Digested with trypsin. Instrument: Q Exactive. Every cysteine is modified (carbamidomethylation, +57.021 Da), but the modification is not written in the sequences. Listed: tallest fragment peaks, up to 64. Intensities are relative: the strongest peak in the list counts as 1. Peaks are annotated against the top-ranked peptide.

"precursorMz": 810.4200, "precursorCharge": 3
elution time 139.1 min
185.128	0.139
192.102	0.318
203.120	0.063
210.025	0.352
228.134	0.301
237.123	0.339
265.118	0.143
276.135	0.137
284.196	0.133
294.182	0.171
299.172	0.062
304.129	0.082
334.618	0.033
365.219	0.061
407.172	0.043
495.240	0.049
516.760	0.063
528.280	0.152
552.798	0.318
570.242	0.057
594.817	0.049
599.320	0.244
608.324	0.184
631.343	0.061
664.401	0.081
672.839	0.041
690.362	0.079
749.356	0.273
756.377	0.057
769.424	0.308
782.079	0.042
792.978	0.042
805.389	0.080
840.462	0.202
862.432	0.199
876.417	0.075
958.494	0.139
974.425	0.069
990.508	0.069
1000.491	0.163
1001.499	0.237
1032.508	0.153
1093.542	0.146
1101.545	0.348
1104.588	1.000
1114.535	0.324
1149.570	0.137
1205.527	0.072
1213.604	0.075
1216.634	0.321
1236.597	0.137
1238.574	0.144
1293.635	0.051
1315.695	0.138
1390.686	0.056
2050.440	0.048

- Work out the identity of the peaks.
  b2 (228.134) | ALV internal (284.196) | y2 (294.182) | b3 (299.172) | y3 (365.219) | b9(2+) (516.760) | y4 (528.280) | y5 (599.320) | y7 (769.424) | y8 (840.462) | y9 (1000.491) | b9 (1032.508) | y20(2+) (1101.545) | y10 (1114.535) | y11 (1213.604) | b11 (1216.634) | b12 (1315.695)

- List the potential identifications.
  VQAEYGRLDALVNCAGIAYAFK
Probability correct: 0.90

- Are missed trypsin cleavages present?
  1 missed, following R7.

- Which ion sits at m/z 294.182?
  Ion y2 is the peak at m/z 294.182: the last 2 residues (FK), charge 1+.